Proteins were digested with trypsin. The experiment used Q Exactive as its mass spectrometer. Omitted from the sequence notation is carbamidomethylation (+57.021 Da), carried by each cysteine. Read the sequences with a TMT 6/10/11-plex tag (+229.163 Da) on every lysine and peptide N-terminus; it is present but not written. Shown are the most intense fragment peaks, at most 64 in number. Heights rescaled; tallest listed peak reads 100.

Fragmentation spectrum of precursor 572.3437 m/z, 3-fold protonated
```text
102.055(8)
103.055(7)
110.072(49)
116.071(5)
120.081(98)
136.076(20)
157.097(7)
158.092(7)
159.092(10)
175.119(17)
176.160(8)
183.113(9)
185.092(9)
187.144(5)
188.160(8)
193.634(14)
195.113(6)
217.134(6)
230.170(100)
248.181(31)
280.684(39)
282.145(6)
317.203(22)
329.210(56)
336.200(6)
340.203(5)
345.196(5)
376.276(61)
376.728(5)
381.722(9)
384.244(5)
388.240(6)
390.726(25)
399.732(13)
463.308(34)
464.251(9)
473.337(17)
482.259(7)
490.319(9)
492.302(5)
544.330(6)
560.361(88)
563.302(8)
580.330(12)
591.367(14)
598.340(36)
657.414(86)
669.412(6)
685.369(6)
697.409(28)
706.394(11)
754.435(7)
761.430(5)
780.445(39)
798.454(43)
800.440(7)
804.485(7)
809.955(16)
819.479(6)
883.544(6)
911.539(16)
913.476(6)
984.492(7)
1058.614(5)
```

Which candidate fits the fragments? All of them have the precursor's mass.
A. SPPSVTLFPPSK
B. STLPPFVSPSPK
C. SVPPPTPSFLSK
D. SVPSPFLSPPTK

A; SPPSVTLFPPSK.

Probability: 99%
What each peak is:
mz,ion
120.081,imm(F)
157.097,PS-CO internal
185.092,PS internal
195.113,PP internal
230.170,tag ion
280.684,y3++
282.145,PPS internal
317.203,b1
329.210,y4++
376.276,y1
463.308,y2
482.259,PPSVT internal
560.361,y3
580.330,b4-H2O
598.340,b4
657.414,y4
669.412,a5
697.409,b5
780.445,b6-H2O
798.454,b6
804.485,y5
883.544,a7
911.539,b7
1058.614,b8